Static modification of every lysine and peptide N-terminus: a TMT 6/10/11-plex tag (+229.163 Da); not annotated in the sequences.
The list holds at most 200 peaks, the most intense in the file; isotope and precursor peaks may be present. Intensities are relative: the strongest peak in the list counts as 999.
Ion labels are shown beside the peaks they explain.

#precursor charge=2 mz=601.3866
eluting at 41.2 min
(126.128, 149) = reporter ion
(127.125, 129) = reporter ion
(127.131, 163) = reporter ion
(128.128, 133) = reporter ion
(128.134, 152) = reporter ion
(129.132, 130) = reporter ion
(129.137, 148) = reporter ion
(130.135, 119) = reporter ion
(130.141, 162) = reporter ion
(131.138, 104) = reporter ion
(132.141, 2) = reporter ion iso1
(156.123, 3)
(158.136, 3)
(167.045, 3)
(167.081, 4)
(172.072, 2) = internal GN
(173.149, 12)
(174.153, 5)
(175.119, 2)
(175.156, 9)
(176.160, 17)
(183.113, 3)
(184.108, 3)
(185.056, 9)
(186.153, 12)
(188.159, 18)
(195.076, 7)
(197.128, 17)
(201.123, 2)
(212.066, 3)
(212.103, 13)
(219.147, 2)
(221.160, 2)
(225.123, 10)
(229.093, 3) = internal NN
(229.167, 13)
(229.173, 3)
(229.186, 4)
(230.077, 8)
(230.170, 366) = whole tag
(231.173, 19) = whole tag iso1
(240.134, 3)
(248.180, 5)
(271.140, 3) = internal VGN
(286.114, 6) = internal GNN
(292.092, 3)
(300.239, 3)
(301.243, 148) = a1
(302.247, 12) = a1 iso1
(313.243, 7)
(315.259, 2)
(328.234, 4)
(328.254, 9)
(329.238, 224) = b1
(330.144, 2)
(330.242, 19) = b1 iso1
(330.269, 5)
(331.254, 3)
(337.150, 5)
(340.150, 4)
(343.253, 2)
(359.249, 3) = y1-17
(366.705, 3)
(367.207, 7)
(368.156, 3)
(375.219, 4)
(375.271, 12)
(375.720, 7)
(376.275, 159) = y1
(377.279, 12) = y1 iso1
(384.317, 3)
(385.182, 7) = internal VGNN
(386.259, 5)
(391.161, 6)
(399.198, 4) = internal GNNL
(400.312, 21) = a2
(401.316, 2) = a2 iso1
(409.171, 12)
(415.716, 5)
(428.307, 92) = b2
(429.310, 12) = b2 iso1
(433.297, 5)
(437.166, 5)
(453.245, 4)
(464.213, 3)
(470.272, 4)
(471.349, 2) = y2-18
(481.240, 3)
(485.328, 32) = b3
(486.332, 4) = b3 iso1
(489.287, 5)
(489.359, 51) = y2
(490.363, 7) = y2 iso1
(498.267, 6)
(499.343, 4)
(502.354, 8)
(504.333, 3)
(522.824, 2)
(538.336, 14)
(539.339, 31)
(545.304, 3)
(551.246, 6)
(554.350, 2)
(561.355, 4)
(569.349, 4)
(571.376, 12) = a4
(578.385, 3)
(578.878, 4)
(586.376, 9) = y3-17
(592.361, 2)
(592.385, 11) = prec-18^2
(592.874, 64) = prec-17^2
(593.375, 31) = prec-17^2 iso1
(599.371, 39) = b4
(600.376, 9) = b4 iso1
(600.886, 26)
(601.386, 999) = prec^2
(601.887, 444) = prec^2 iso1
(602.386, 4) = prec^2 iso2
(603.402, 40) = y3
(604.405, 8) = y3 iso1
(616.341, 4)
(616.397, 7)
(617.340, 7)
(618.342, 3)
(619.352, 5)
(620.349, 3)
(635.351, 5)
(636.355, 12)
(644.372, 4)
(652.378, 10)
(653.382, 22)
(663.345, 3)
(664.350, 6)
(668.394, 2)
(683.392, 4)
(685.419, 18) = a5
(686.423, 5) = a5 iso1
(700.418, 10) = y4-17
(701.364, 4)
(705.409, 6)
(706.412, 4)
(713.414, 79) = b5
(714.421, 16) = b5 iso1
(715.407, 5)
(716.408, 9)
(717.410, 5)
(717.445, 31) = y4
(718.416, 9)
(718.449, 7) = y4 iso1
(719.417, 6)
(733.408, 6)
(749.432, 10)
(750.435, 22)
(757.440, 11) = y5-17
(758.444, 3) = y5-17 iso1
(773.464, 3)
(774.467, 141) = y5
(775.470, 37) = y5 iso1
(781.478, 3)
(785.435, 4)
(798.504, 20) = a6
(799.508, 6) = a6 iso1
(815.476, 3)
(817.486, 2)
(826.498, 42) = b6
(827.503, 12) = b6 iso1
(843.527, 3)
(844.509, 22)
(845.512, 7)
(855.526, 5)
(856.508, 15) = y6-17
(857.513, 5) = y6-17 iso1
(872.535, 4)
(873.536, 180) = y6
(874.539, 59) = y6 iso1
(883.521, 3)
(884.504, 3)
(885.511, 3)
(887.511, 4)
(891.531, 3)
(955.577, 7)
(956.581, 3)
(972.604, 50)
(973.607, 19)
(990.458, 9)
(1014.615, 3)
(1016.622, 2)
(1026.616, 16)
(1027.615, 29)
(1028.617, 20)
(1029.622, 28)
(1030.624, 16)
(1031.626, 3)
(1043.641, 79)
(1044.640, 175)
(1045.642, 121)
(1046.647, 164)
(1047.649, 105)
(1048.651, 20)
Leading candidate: VVGNNLK
P(correct): 0.99
Modified residues: only the fixed ones
Elemental formula: C48[13C]8H98N12[15N]2O14
Monoisotopic mass: 1200.7596 Da
Mass error: -0.8 ppm
Backbone bonds with an ion: 6 of 6
Measured neutral mass: 1200.759 Da
Order not fixed by the main ion series: none

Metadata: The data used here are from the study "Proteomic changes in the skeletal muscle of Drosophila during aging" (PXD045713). Derived from Drosophila melanogaster. Recorded for this sample: run type: fraction series; strain: w1118; material: thorax (skeletal muscle), male; mixed conditions: age 1 week and 8 weeks; fraction: 4. The protein sample was treated with trypsin for digestion. How were the spectra acquired? On Orbitrap Fusion, using HCD.